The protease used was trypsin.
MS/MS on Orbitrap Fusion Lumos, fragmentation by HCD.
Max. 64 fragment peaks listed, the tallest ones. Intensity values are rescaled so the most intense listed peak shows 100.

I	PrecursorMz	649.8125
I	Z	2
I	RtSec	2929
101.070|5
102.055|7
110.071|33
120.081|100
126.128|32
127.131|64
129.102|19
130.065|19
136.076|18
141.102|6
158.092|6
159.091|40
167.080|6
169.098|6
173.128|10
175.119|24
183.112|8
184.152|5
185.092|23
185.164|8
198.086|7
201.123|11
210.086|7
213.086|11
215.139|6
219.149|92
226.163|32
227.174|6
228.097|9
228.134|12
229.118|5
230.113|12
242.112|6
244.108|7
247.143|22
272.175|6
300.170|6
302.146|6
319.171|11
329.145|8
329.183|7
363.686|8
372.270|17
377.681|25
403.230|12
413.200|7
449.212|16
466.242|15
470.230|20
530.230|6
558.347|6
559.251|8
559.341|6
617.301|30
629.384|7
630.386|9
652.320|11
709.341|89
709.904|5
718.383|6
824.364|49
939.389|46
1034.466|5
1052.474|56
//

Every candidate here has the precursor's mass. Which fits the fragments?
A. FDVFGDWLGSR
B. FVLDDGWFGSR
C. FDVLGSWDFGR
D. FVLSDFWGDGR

B, i.e. FVLDDGWFGSR. The b and y ions that match come to 2 for A, 9 for B, 2 for C and 4 for D.

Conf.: 99%
Peak labels: 175.119 y1, 319.171 y3, 466.242 y4, 652.320 y5, 709.341 y6, 824.364 y7, 939.389 y8, 1052.474 y9, 247.143 b2, 158.092 y1-NH3, 302.146 y3-NH3, 449.212 y4-NH3, 1034.466 y9-H2O, 219.149 a2, 201.123 int. LD-CO, 229.118 int. LD, 244.108 int. GW, 120.081 imm. F, 159.091 imm. W